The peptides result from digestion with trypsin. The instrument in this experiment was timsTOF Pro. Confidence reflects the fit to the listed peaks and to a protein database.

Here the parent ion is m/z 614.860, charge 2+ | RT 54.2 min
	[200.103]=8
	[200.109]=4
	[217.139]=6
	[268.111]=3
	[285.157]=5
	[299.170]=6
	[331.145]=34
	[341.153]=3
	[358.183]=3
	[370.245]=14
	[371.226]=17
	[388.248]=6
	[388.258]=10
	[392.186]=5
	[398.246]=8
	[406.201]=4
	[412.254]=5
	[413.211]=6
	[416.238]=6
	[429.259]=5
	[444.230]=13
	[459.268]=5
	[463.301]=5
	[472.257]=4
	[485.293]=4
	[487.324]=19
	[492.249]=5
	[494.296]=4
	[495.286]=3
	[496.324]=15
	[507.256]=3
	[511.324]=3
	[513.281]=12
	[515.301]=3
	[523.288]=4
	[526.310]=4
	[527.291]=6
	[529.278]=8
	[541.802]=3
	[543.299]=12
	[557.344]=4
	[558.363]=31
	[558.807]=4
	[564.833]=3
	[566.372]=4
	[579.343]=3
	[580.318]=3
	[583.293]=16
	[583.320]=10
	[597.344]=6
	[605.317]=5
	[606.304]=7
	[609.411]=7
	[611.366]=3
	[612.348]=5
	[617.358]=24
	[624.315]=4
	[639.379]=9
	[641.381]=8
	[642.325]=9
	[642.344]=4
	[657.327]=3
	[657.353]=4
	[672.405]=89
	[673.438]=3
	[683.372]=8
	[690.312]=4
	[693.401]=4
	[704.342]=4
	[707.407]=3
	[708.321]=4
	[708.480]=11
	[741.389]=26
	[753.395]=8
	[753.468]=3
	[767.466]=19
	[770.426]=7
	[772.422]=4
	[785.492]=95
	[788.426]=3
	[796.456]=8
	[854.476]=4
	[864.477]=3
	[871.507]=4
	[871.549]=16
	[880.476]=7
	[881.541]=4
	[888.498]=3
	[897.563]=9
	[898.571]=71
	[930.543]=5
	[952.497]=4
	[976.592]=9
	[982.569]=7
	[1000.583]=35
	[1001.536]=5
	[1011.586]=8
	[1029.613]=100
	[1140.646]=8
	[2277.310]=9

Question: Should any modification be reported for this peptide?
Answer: None.

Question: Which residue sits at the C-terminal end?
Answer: The residue is lysine (K).

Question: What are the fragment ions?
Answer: 388.26 is y3 | 487.32 is y4 | 558.36 is y5 | 672.41 is y6 | 785.49 is y7 | 898.57 is y8 | 1029.61 is y9 | 515.30 is y9++ | 579.34 is y10++ | 200.10 is b2 | 331.15 is b3 | 444.23 is b4 | 370.25 is y3-H2O | 371.23 is y3-NH3 | 881.54 is y8-NH3 | 1140.65 is y10-NH3 | 952.50 is b9-NH3 | 285.16 is internal NAV | 299.17 is internal INA | 412.25 is internal LINA | 472.26 is internal MLIN

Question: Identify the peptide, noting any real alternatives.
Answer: AQMLINAVQLK
Confidence: 0.99
Close rivals: none found

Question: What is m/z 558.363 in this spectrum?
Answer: The signal at m/z 558.363 corresponds to y5, namely the last 5 residues (AVQLK), charge 1+.

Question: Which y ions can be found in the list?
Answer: y3, y4, y5, y6, y7, y8, y9 and y10.

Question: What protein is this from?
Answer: Intraflagellar transport protein 81 homolog (JYZ213_LOCUS31504, A0A818HBA3, Adineta steineri), residues 576 to 586 (shared; other genes: 4).

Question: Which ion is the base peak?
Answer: The ion at m/z 1029.613 is y9, corresponding to the last 9 residues (MLINAVQLK), charge 1+.